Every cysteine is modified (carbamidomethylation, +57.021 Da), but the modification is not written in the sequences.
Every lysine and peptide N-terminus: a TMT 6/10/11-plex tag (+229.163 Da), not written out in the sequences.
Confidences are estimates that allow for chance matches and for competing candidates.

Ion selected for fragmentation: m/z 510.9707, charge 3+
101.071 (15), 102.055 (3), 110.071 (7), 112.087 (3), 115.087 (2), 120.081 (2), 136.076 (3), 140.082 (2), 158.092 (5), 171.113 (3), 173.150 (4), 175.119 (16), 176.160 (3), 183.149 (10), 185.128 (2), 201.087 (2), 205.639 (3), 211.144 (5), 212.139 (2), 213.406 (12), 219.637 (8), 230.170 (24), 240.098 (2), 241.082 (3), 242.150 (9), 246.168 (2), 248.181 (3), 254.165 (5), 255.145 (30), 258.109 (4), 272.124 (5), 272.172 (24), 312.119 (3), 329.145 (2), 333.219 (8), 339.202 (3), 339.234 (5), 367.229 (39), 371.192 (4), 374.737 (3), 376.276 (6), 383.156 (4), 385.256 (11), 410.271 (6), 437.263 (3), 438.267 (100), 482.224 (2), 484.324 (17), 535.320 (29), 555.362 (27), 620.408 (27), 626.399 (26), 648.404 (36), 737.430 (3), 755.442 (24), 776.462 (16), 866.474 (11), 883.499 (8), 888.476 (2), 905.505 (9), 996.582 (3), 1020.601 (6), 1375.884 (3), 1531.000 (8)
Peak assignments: {"175.119": "y1", "272.172": "y2", "385.256": "y3", "484.324": "y4", "555.362": "y5", "626.399": "y6", "755.442": "y7", "883.499": "y8", "996.582": "y9", "367.229": "b1", "438.267": "b2", "219.637": "b2²⁺", "535.320": "b3", "648.404": "b4", "776.462": "b5", "905.505": "b6", "158.092": "y1-NH3", "255.145": "y2-NH3", "737.430": "y7-H2O", "866.474": "y8-NH3", "888.476": "b6-NH3", "339.234": "a1", "410.271": "a2", "620.408": "a4", "171.113": "AV internal", "183.149": "PL-CO internal", "201.087": "EA internal", "211.144": "PL internal", "240.098": "QE-H2O internal", "242.150": "LQ internal", "258.109": "QE internal", "272.124": "EAA internal", "329.145": "QEA internal", "339.202": "PLQ internal", "371.192": "LQE internal", "101.071": "imm(Q)", "102.055": "imm(E)", "110.071": "imm(H)", "112.087": "imm(R-NH3)", "230.170": "intact tag"}
Suggested sequence: HAPLQEAAVIPR [0.99]
Formula: C66[13C]4H116N19[15N]O18
Theoretical neutral mass: 1529.8881 Da
Share of listed intensity explained: 86%
Bonds covered: 11 of 11
Protein: Junction plakoglobin (JUP, P14923)
Protein positions: 515-526
Measured neutral mass: 1529.890 Da
Specificity: one end was not made by the enzyme

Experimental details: Origin (species): Homo sapiens. The peptides result from digestion with trypsin. The mass spectrometer was Q Exactive HF-X. Peaks come from MaxQuant's processed lists, in which most multiply charged fragments are given as 1+.